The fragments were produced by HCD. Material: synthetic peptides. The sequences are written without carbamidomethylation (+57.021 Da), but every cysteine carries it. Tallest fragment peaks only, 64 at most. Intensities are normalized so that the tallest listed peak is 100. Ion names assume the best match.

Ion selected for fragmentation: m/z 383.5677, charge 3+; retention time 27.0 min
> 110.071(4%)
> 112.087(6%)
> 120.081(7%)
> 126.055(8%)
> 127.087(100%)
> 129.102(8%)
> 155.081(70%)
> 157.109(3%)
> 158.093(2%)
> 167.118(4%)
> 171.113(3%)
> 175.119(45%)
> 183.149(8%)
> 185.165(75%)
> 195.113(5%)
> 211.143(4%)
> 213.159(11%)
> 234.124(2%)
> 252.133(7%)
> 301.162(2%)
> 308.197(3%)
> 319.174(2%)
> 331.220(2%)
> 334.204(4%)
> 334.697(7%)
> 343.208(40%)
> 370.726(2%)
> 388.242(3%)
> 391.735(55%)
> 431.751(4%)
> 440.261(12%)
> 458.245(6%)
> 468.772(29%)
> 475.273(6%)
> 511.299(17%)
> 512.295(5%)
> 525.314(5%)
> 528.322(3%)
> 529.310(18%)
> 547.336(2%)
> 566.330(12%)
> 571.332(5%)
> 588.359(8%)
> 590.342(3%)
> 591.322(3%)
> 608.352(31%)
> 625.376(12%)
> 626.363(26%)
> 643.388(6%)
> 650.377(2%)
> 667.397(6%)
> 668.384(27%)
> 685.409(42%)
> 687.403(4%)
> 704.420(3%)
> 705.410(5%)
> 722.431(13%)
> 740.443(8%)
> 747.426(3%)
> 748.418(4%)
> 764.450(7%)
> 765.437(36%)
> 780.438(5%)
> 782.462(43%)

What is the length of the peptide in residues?
Number of residues: 11.

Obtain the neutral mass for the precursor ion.
1147.681 Da, i.e. (m/z − 1.00728) × 3.

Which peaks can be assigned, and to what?
175.12 = y1; 331.22 = y2; 388.24 = y3; 475.27 = y4; 588.36 = y5; 685.41 = y6; 343.21 = y6++; 782.46 = y7; 391.74 = y7++; 440.26 = y8++; 468.77 = y9++; 525.31 = y10++; 213.16 = b2; 157.11 = y1-H2O; 158.09 = y1-NH3; 458.25 = y4-NH3; 571.33 = y5-NH3; 667.40 = y6-H2O; 668.38 = y6-NH3; 334.20 = y6-H2O++; 334.70 = y6-NH3++; 764.45 = y7-H2O; 765.44 = y7-NH3; 431.75 = y8-NH3++; 185.17 = a2; 127.09 = internal GP-CO; 155.08 = internal GP; 167.12 = internal PP-CO; 171.11 = internal LG; 183.15 = internal PL-CO; 195.11 = internal PP; 211.14 = internal PL; 252.13 = internal GPP; 301.16 = internal SGR; 308.20 = internal PPL; 511.30 = internal PLSGR; 608.35 = internal PPLSGR; 112.09 = imm R-NH3

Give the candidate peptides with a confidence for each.
* VLGPPPLSGRR, 99%

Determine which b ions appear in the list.
b2.

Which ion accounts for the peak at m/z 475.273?
The ion at m/z 475.273 is y4, corresponding to the last 4 residues (SGRR), charge 1+.

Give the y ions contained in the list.
y1, y2, y3, y4, y5, y6, y7, y8, y9 and y10.

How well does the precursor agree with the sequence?
Expected m/z 383.5681; deviation -1.1 ppm.